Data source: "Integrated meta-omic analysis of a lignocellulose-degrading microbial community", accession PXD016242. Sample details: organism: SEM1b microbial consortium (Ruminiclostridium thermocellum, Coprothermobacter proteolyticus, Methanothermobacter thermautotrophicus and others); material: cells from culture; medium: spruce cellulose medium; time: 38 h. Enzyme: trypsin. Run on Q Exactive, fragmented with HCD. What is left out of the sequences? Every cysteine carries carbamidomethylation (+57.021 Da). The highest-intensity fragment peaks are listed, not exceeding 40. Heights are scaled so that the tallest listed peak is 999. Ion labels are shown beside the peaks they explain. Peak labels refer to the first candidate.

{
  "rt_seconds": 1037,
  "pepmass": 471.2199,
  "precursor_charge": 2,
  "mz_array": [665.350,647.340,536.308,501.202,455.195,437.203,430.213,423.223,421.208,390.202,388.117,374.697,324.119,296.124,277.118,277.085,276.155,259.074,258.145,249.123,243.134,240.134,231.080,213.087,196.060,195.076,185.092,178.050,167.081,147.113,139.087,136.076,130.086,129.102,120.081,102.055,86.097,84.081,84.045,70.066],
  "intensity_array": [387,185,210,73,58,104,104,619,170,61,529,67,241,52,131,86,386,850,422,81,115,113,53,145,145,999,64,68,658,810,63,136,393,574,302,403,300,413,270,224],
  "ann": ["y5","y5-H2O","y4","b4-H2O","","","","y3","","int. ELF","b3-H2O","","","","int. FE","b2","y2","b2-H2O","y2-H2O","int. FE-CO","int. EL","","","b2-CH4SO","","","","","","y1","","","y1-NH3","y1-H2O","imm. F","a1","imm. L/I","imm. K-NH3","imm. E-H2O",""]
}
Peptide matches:
#1 EM[Oxidation]ELFEK, very strong, 99%
Chemical formula: C41H64N8O15S
Precursor error: +4.3 ppm
Intensity explained: 70%
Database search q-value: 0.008
Protein's organism: Coprothermobacter proteolyticus